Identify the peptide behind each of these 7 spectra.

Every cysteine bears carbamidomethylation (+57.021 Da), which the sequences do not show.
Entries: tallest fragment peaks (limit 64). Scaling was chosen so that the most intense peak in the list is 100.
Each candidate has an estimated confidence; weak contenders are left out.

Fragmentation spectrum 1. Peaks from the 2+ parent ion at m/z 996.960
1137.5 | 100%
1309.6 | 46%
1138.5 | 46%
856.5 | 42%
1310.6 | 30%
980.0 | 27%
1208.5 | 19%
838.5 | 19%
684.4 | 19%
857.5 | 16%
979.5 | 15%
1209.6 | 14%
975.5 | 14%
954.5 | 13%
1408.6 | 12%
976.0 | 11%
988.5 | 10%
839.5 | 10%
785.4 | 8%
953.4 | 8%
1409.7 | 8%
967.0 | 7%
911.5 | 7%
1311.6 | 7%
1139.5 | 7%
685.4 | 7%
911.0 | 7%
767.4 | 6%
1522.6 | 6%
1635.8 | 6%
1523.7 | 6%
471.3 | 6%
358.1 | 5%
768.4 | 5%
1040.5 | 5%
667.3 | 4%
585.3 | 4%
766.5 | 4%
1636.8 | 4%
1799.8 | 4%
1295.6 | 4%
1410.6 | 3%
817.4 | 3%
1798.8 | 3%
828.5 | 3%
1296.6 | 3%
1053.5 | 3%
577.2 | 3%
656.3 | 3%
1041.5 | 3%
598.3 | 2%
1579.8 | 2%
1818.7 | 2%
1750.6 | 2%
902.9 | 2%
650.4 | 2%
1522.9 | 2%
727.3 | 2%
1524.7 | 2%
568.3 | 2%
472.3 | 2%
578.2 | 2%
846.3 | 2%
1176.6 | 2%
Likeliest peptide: GHYLNVTAPSPEEMYER
How sure: 0.99
Competing matches: -
Peak labels:
1137.5 | 100% [y9]
1309.6 | 46% [y11]
1138.5 | 46% [y9 iso1]
856.5 | 42% [b8]
1310.6 | 30% [y11 iso1]
980.0 | 27% [unknown]
1208.5 | 19% [y10]
838.5 | 19% [b8-18]
684.4 | 19% [b6]
857.5 | 16% [b8 iso1]
979.5 | 15% [unknown]
1209.6 | 14% [y10 iso1]
975.5 | 14% [unknown]
954.5 | 13% [unknown]
1408.6 | 12% [y12]
976.0 | 11% [unknown]
988.5 | 10% [unknown]
839.5 | 10% [unknown]
785.4 | 8% [b7]
953.4 | 8% [unknown]
1409.7 | 8% [y12 iso1]
967.0 | 7% [unknown]
911.5 | 7% [unknown]
1311.6 | 7% [unknown]
1139.5 | 7% [unknown]
685.4 | 7% [b6 iso1]
911.0 | 7% [unknown]
767.4 | 6% [b7-18]
1522.6 | 6% [y13]
1635.8 | 6% [y14]
1523.7 | 6% [unknown]
471.3 | 6% [b4]
358.1 | 5% [b3]
768.4 | 5% [unknown]
1040.5 | 5% [unknown]
667.3 | 4% [b6-17]
585.3 | 4% [b5]
766.5 | 4% [unknown]
1636.8 | 4% [y14 iso1]
1799.8 | 4% [y15 iso1]
1295.6 | 4% [unknown]
1410.6 | 3% [unknown]
817.4 | 3% [unknown]
1798.8 | 3% [y15]
828.5 | 3% [a8]
1296.6 | 3% [unknown]
1053.5 | 3% [unknown]
577.2 | 3% [unknown]
656.3 | 3% [a6]
1041.5 | 3% [unknown]
598.3 | 2% [y4]
1579.8 | 2% [unknown]
1818.7 | 2% [b16]
1750.6 | 2% [unknown]
902.9 | 2% [unknown]
650.4 | 2% [unknown]
1522.9 | 2% [unknown]
727.3 | 2% [y5]
1524.7 | 2% [unknown]
568.3 | 2% [b5-17]
472.3 | 2% [b4 iso1]
578.2 | 2% [unknown]
846.3 | 2% [unknown]
1176.6 | 2% [unknown]

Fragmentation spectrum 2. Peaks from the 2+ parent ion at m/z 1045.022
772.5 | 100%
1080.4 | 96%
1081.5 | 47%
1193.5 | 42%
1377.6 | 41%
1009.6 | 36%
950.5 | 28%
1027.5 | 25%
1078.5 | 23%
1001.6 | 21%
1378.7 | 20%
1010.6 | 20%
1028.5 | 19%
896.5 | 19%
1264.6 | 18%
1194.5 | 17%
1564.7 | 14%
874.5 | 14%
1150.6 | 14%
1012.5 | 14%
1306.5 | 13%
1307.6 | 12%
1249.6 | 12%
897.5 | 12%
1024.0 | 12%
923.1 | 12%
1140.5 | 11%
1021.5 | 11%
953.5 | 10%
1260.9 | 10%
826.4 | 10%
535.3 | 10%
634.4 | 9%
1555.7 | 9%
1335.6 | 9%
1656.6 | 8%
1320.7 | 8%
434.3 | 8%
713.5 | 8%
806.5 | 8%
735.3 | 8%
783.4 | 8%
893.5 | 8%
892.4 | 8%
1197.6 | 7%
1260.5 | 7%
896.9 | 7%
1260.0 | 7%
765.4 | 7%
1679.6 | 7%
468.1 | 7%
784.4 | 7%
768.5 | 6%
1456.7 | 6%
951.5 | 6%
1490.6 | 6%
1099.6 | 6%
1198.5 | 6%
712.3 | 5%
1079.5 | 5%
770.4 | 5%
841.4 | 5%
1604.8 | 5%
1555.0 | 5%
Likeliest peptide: ELQDIIAILGMDELSADDK
How sure: 0.90
Competing matches: -
Peak labels:
772.5 | 100% [unknown]
1080.4 | 96% [y10]
1081.5 | 47% [y10 iso1]
1193.5 | 42% [y11]
1377.6 | 41% [y13]
1009.6 | 36% [b9]
950.5 | 28% [unknown]
1027.5 | 25% [unknown]
1078.5 | 23% [unknown]
1001.6 | 21% [unknown]
1378.7 | 20% [y13 iso1]
1010.6 | 20% [b9 iso1]
1028.5 | 19% [unknown]
896.5 | 19% [b8]
1264.6 | 18% [unknown]
1194.5 | 17% [y11 iso1]
1564.7 | 14% [unknown]
874.5 | 14% [unknown]
1150.6 | 14% [unknown]
1012.5 | 14% [unknown]
1306.5 | 13% [y12]
1307.6 | 12% [y12 iso1]
1249.6 | 12% [unknown]
897.5 | 12% [unknown]
1024.0 | 12% [unknown]
923.1 | 12% [unknown]
1140.5 | 11% [unknown]
1021.5 | 11% [unknown]
953.5 | 10% [unknown]
1260.9 | 10% [unknown]
826.4 | 10% [unknown]
535.3 | 10% [y5]
634.4 | 9% [unknown]
1555.7 | 9% [unknown]
1335.6 | 9% [unknown]
1656.6 | 8% [unknown]
1320.7 | 8% [unknown]
434.3 | 8% [unknown]
713.5 | 8% [unknown]
806.5 | 8% [unknown]
735.3 | 8% [unknown]
783.4 | 8% [b7]
893.5 | 8% [unknown]
892.4 | 8% [y8]
1197.6 | 7% [b11]
1260.5 | 7% [unknown]
896.9 | 7% [unknown]
1260.0 | 7% [unknown]
765.4 | 7% [b7-18]
1679.6 | 7% [unknown]
468.1 | 7% [b4-18]
784.4 | 7% [unknown]
768.5 | 6% [unknown]
1456.7 | 6% [unknown]
951.5 | 6% [unknown]
1490.6 | 6% [y14]
1099.6 | 6% [unknown]
1198.5 | 6% [b11 iso1]
712.3 | 5% [b6]
1079.5 | 5% [unknown]
770.4 | 5% [unknown]
841.4 | 5% [unknown]
1604.8 | 5% [unknown]
1555.0 | 5% [b14]

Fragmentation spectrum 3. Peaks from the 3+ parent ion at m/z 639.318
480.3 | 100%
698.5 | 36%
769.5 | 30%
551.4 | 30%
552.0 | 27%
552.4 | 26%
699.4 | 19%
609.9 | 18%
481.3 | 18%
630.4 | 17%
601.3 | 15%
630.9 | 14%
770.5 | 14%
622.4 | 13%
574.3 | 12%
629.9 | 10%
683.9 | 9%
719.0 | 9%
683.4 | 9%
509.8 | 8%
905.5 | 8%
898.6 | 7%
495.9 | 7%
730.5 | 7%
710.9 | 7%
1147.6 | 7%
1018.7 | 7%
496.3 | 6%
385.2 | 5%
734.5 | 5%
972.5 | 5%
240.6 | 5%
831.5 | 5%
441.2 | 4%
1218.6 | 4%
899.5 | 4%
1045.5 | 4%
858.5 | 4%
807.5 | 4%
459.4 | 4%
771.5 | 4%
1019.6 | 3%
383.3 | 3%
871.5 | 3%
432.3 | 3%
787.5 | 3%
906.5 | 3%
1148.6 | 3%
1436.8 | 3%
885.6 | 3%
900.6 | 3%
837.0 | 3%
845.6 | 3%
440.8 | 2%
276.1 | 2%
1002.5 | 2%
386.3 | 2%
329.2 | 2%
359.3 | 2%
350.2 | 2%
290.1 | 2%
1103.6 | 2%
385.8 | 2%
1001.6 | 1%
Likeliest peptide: FDDRVTGNLEAFAPHAR
How sure: 0.99
Competing matches: -
Peak labels:
480.3 | 100% [y4]
698.5 | 36% [y6]
769.5 | 30% [y7]
551.4 | 30% [y5]
552.0 | 27% [unknown]
552.4 | 26% [unknown]
699.4 | 19% [y6 iso1]
609.9 | 18% [b11^2+]
481.3 | 18% [y4 iso1]
630.4 | 17% [unknown]
601.3 | 15% [unknown]
630.9 | 14% [unknown]
770.5 | 14% [y7 iso1]
622.4 | 13% [unknown]
574.3 | 12% [b10^2+]
629.9 | 10% [unknown]
683.9 | 9% [unknown]
719.0 | 9% [b13^2+]
683.4 | 9% [unknown]
509.8 | 8% [b9^2+]
905.5 | 8% [b8]
898.6 | 7% [y8]
495.9 | 7% [unknown]
730.5 | 7% [unknown]
710.9 | 7% [unknown]
1147.6 | 7% [b10]
1018.7 | 7% [b9]
496.3 | 6% [unknown]
385.2 | 5% [unknown]
734.5 | 5% [b6]
972.5 | 5% [unknown]
240.6 | 5% [unknown]
831.5 | 5% [unknown]
441.2 | 4% [unknown]
1218.6 | 4% [b11]
899.5 | 4% [y8 iso1]
1045.5 | 4% [unknown]
858.5 | 4% [unknown]
807.5 | 4% [unknown]
459.4 | 4% [unknown]
771.5 | 4% [unknown]
1019.6 | 3% [b9 iso1]
383.3 | 3% [y3]
871.5 | 3% [b16^2+]
432.3 | 3% [unknown]
787.5 | 3% [unknown]
906.5 | 3% [b8 iso1]
1148.6 | 3% [b10 iso1]
1436.8 | 3% [b13]
885.6 | 3% [unknown]
900.6 | 3% [unknown]
837.0 | 3% [unknown]
845.6 | 3% [unknown]
440.8 | 2% [y8-18^2+]
276.1 | 2% [unknown]
1002.5 | 2% [unknown]
386.3 | 2% [unknown]
329.2 | 2% [unknown]
359.3 | 2% [unknown]
350.2 | 2% [a3]
290.1 | 2% [unknown]
1103.6 | 2% [unknown]
385.8 | 2% [unknown]
1001.6 | 1% [b9-17]

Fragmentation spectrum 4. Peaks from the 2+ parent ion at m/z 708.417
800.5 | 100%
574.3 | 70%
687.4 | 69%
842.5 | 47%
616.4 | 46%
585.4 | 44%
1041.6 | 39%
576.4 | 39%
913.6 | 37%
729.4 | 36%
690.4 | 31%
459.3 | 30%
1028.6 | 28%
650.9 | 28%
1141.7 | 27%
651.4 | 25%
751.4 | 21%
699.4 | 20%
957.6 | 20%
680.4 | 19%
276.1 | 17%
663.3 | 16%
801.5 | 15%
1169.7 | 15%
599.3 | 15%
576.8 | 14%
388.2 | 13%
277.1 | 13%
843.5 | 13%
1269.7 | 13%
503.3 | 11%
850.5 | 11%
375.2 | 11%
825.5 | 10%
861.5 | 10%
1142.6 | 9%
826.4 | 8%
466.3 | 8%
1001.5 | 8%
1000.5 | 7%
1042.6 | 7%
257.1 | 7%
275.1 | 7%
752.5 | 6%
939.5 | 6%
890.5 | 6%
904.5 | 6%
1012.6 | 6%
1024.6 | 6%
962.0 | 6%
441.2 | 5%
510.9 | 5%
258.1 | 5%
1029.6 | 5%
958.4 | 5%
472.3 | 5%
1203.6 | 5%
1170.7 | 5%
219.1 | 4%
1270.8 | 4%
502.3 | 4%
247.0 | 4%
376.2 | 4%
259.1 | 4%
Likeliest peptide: FVQQLLLDAIQK
How sure: 0.99
Competing matches: -
Peak labels:
800.5 | 100% [y7]
574.3 | 70% [y5]
687.4 | 69% [y6]
842.5 | 47% [b7]
616.4 | 46% [b5]
585.4 | 44% [y10^2+]
1041.6 | 39% [y9]
576.4 | 39% [unknown]
913.6 | 37% [y8]
729.4 | 36% [b6]
690.4 | 31% [unknown]
459.3 | 30% [y4]
1028.6 | 28% [b9]
650.9 | 28% [unknown]
1141.7 | 27% [b10]
651.4 | 25% [unknown]
751.4 | 21% [unknown]
699.4 | 20% [p-18^2+]
957.6 | 20% [b8]
680.4 | 19% [unknown]
276.1 | 17% [unknown]
663.3 | 16% [unknown]
801.5 | 15% [y7 iso1]
1169.7 | 15% [y10]
599.3 | 15% [b5-17]
576.8 | 14% [unknown]
388.2 | 13% [y3]
277.1 | 13% [unknown]
843.5 | 13% [b7 iso1]
1269.7 | 13% [b11]
503.3 | 11% [b4]
850.5 | 11% [unknown]
375.2 | 11% [b3]
825.5 | 10% [b7-17]
861.5 | 10% [unknown]
1142.6 | 9% [b10 iso1]
826.4 | 8% [unknown]
466.3 | 8% [unknown]
1001.5 | 8% [unknown]
1000.5 | 7% [unknown]
1042.6 | 7% [y9 iso1]
257.1 | 7% [unknown]
275.1 | 7% [y2]
752.5 | 6% [unknown]
939.5 | 6% [b8-18]
890.5 | 6% [unknown]
904.5 | 6% [unknown]
1012.6 | 6% [unknown]
1024.6 | 6% [y9-17]
962.0 | 6% [unknown]
441.2 | 5% [y4-18]
510.9 | 5% [unknown]
258.1 | 5% [unknown]
1029.6 | 5% [b9 iso1]
958.4 | 5% [b8 iso1]
472.3 | 5% [unknown]
1203.6 | 5% [unknown]
1170.7 | 5% [y10 iso1]
219.1 | 4% [a2]
1270.8 | 4% [b11 iso1]
502.3 | 4% [unknown]
247.0 | 4% [b2]
376.2 | 4% [unknown]
259.1 | 4% [unknown]

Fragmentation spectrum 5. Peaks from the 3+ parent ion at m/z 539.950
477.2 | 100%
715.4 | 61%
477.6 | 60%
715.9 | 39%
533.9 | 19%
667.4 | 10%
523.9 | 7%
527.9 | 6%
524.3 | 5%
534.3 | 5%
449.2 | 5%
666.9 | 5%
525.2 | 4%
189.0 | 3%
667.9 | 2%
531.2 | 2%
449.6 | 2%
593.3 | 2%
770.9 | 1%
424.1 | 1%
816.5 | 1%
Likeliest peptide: STPFAAQVAAENAGRK
How sure: 0.90
Competing matches: -
Peak labels:
477.2 | 100% [y14^3+]
715.4 | 61% [y14^2+]
477.6 | 60% [unknown]
715.9 | 39% [unknown]
533.9 | 19% [p-18^3+]
667.4 | 10% [unknown]
523.9 | 7% [unknown]
527.9 | 6% [unknown]
524.3 | 5% [unknown]
534.3 | 5% [unknown]
449.2 | 5% [y9-18^2+]
666.9 | 5% [y13^2+]
525.2 | 4% [unknown]
189.0 | 3% [b2]
667.9 | 2% [unknown]
531.2 | 2% [unknown]
449.6 | 2% [unknown]
593.3 | 2% [unknown]
770.9 | 1% [unknown]
424.1 | 1% [unknown]
816.5 | 1% [y8]

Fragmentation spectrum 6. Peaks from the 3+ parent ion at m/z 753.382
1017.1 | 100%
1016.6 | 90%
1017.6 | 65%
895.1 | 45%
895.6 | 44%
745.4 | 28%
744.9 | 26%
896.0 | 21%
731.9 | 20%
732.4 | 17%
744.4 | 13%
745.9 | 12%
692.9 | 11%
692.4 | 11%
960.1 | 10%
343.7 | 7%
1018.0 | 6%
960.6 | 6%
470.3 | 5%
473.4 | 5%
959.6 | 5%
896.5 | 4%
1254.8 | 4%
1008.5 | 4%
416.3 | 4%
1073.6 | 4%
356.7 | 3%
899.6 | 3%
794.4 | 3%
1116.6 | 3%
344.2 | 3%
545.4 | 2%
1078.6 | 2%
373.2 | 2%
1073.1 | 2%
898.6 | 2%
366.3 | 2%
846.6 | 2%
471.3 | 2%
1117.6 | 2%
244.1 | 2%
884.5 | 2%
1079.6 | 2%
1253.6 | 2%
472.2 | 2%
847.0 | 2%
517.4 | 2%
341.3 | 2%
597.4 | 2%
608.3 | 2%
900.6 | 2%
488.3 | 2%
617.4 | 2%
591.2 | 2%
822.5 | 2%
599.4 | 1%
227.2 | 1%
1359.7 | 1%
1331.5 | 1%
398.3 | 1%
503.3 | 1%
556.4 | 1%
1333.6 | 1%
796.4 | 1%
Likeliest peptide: IINEPTAAALAFGEDKNPGDSK
How sure: 0.90
Competing matches: -
Peak labels:
1017.1 | 100% [unknown]
1016.6 | 90% [y20^2+]
1017.6 | 65% [unknown]
895.1 | 45% [y18^2+]
895.6 | 44% [unknown]
745.4 | 28% [y7]
744.9 | 26% [unknown]
896.0 | 21% [unknown]
731.9 | 20% [unknown]
732.4 | 17% [unknown]
744.4 | 13% [unknown]
745.9 | 12% [unknown]
692.9 | 11% [unknown]
692.4 | 11% [unknown]
960.1 | 10% [unknown]
343.7 | 7% [unknown]
1018.0 | 6% [unknown]
960.6 | 6% [unknown]
470.3 | 5% [b4]
473.4 | 5% [unknown]
959.6 | 5% [y19^2+]
896.5 | 4% [unknown]
1254.8 | 4% [unknown]
1008.5 | 4% [unknown]
416.3 | 4% [unknown]
1073.6 | 4% [unknown]
356.7 | 3% [unknown]
899.6 | 3% [unknown]
794.4 | 3% [unknown]
1116.6 | 3% [unknown]
344.2 | 3% [unknown]
545.4 | 2% [unknown]
1078.6 | 2% [unknown]
373.2 | 2% [y7^2+]
1073.1 | 2% [y21^2+]
898.6 | 2% [unknown]
366.3 | 2% [unknown]
846.6 | 2% [y17^2+]
471.3 | 2% [b4 iso1]
1117.6 | 2% [unknown]
244.1 | 2% [unknown]
884.5 | 2% [unknown]
1079.6 | 2% [unknown]
1253.6 | 2% [unknown]
472.2 | 2% [unknown]
847.0 | 2% [unknown]
517.4 | 2% [unknown]
341.3 | 2% [unknown]
597.4 | 2% [unknown]
608.3 | 2% [unknown]
900.6 | 2% [unknown]
488.3 | 2% [unknown]
617.4 | 2% [unknown]
591.2 | 2% [unknown]
822.5 | 2% [unknown]
599.4 | 1% [unknown]
227.2 | 1% [unknown]
1359.7 | 1% [unknown]
1331.5 | 1% [unknown]
398.3 | 1% [unknown]
503.3 | 1% [unknown]
556.4 | 1% [unknown]
1333.6 | 1% [unknown]
796.4 | 1% [unknown]

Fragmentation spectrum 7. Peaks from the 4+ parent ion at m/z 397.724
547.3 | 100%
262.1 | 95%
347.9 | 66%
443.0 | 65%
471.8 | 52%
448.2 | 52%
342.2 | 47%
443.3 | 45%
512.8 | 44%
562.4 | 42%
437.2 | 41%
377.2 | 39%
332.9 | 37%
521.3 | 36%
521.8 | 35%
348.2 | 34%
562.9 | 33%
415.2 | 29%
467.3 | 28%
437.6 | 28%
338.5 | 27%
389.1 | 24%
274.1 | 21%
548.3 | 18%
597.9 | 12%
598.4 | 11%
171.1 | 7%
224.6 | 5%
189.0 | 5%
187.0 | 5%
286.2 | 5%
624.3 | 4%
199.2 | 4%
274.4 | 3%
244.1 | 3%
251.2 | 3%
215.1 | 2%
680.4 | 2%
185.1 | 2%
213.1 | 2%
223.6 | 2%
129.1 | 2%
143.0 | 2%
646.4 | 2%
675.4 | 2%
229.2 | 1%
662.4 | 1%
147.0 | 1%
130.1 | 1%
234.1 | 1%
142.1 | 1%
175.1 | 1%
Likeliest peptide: KRPFYHIVVADSR
How sure: 0.99
Competing matches: -
Peak labels:
547.3 | 100% [y5]
262.1 | 95% [y2]
347.9 | 66% [unknown]
443.0 | 65% [unknown]
471.8 | 52% [b7^2+]
448.2 | 52% [y4]
342.2 | 47% [unknown]
443.3 | 45% [b11^3+]
512.8 | 44% [unknown]
562.4 | 42% [unknown]
437.2 | 41% [unknown]
377.2 | 39% [y3]
332.9 | 37% [unknown]
521.3 | 36% [b8^2+]
521.8 | 35% [unknown]
348.2 | 34% [unknown]
562.9 | 33% [unknown]
415.2 | 29% [b6^2+]
467.3 | 28% [unknown]
437.6 | 28% [unknown]
338.5 | 27% [unknown]
389.1 | 24% [unknown]
274.1 | 21% [y5^2+]
548.3 | 18% [y5 iso1]
597.9 | 12% [unknown]
598.4 | 11% [unknown]
171.1 | 7% [unknown]
224.6 | 5% [y4^2+]
189.0 | 5% [y3^2+]
187.0 | 5% [unknown]
286.2 | 5% [unknown]
624.3 | 4% [unknown]
199.2 | 4% [unknown]
274.4 | 3% [unknown]
244.1 | 3% [y2-18]
251.2 | 3% [unknown]
215.1 | 2% [unknown]
680.4 | 2% [unknown]
185.1 | 2% [unknown]
213.1 | 2% [unknown]
223.6 | 2% [unknown]
129.1 | 2% [unknown]
143.0 | 2% [unknown]
646.4 | 2% [y6]
675.4 | 2% [unknown]
229.2 | 1% [unknown]
662.4 | 1% [unknown]
147.0 | 1% [unknown]
130.1 | 1% [unknown]
234.1 | 1% [unknown]
142.1 | 1% [unknown]
175.1 | 1% [unknown]

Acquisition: The sample analysed here came from Acidithiobacillus caldus. Part of a biomining project studying planktonic and mineral-attached (biofilm) cells of acidophilic bacteria during chalcopyrite bioleaching, alone or in combinations and inoculation orders. This dataset holds proteomes of planktonic Acidithiobacillus caldus cells. Cleaved with trypsin. The mass spectrometer was LTQ Orbitrap Elite. Fragment masses are of low resolution, good to about 0.5 m/z.